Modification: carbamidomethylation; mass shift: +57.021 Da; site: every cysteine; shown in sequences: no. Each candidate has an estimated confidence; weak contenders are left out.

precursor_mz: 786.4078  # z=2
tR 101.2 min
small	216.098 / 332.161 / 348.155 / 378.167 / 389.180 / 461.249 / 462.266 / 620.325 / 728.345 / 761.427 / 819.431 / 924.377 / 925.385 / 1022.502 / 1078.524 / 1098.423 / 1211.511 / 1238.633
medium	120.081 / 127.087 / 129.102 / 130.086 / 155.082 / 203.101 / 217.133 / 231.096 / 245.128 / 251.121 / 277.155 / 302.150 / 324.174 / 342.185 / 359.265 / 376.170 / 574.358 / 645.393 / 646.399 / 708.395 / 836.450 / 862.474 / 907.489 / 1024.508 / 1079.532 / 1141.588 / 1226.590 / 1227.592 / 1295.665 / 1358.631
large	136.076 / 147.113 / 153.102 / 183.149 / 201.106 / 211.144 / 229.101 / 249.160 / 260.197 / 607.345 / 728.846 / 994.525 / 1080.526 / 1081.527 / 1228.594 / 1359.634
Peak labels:
  120.081 immonium F
  129.102 y1-H2O+
  130.086 y1-NH3+
  136.076 immonium Y
  147.113 y1+
  249.160 a2+
  260.197 y2+
  277.155 b2+
  302.150 int(GPF)
  332.161 int(PFS)
  348.155 int(PSY)
  389.180 int(GPFS)
  607.345 y5+
  708.395 y6+
  819.431 y7-NH3+
  836.450 y7+
  907.489 y8+
  994.525 y9+
  1141.588 y10+
  1238.633 y11+
  1295.665 y12+
Best hit: YLGPFSAQTPSYLK 0.99
Modifications: none; Monoisotopic mass: 1570.8031 Da; Bonds covered: 10 of 13; Observed mass: 1570.801 Da; Residues the ladder does not order: Y1-L2, P10-Y12

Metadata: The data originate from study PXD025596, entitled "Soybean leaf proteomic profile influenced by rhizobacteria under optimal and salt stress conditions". The sample derives from Glycine max. Recorded for this sample: material: leaf; setting: growth chamber, vermiculite; time: 28 days after planting. Protein digestion was performed with trypsin. The measurements were made on Q Exactive HF.